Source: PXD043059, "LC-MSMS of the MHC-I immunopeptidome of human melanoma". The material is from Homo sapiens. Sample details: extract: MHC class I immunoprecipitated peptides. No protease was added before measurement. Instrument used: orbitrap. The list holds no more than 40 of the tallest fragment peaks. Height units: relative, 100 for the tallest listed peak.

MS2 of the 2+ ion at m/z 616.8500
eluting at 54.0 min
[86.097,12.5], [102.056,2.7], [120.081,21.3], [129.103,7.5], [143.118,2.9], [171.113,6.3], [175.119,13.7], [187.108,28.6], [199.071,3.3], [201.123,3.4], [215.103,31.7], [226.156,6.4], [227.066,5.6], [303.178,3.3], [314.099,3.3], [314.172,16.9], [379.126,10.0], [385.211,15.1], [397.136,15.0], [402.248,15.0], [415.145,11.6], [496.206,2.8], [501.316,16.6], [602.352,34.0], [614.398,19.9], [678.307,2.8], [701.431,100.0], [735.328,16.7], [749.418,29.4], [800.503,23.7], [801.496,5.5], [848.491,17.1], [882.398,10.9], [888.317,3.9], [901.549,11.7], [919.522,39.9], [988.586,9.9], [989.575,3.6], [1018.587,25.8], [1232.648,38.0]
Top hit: DVVAVFPKTEK
Probability: 99%
Competing matches: none close
Formula: C57H93N13O17 | Explained intensity: 44% | Bond coverage: 5 of 10 | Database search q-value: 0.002 | Protein: Ribonuclease P protein subunit p30 (RPP30, P78346) | Position in protein: 101-111 | Taxon: Homo sapiens | Residues whose order the peaks leave open: D1-V2, P7-K11
Ions assigned:
[86.097,12.5] (unknown), [102.056,2.7] (imm(E)), [120.081,21.3] (imm(F)), [129.103,7.5] (y1-H2O+), [143.118,2.9] (VA-CO internal), [171.113,6.3] (VA internal), [175.119,13.7] (unknown), [187.108,28.6] (a2+), [199.071,3.3] (unknown), [201.123,3.4] (unknown), [215.103,31.7] (b2+), [226.156,6.4] (PK internal), [227.066,5.6] (unknown), [303.178,3.3] (unknown), [314.099,3.3] (unknown), [314.172,16.9] (b3+), [379.126,10.0] (unknown), [385.211,15.1] (b4+), [397.136,15.0] (unknown), [402.248,15.0] (unknown), [415.145,11.6] (unknown), [496.206,2.8] (unknown), [501.316,16.6] (unknown), [602.352,34.0] (y5+), [614.398,19.9] (unknown), [678.307,2.8] (unknown), [701.431,100.0] (unknown), [735.328,16.7] (unknown), [749.418,29.4] (y6+), [800.503,23.7] (unknown), [801.496,5.5] (unknown), [848.491,17.1] (y7+), [882.398,10.9] (unknown), [888.317,3.9] (unknown), [901.549,11.7] (unknown), [919.522,39.9] (y8+), [988.586,9.9] (unknown), [989.575,3.6] (unknown), [1018.587,25.8] (y9+), [1232.648,38.0] (unknown)